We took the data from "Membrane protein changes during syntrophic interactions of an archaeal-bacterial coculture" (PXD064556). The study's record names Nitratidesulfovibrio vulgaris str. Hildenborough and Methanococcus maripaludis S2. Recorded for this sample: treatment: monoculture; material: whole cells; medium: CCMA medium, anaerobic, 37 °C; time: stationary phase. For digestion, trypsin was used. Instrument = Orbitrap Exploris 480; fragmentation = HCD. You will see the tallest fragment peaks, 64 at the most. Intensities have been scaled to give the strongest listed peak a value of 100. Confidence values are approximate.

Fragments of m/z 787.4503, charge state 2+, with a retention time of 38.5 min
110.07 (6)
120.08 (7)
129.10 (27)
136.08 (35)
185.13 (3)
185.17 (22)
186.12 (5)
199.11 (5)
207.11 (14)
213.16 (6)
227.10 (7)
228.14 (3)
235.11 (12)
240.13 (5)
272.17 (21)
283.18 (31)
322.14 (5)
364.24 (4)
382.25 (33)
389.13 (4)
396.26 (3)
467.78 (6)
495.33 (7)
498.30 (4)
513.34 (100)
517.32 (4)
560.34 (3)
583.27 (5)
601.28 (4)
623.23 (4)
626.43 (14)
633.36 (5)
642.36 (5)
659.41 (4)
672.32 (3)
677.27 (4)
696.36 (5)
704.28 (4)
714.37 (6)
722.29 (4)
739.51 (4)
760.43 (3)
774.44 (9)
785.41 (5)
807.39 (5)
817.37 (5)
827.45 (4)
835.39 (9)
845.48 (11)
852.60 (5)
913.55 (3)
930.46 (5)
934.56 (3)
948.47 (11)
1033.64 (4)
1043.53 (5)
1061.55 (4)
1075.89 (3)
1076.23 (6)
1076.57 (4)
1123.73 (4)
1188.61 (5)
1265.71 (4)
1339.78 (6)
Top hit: YASEGDVLLIPGKVL (confidence 60%); alternatively YASEGDVILIPGKVL (confidence 35%)
Leucine and isoleucine cannot be told apart here.
Precursor neutral mass: 1572.886 Da
Peak assignments (best match): 513.34 [y5], 626.43 [y6], 739.51 [y7], 852.60 [y8], 1339.78 [y13], 235.11 [b2], 322.14 [b3], 623.23 [b6], 835.39 [b8], 948.47 [b9], 1061.55 [b10], 213.16 [y2-H2O], 817.37 [b8-H2O], 930.46 [b9-H2O], 1043.53 [b10-H2O], 207.11 [a2], 807.39 [a8], 186.12 [internal GK], 283.18 [internal PGK], 382.25 [internal PGKV], 389.13 [internal SEGD], 396.26 [internal IPGK], 136.08 [imm. Y]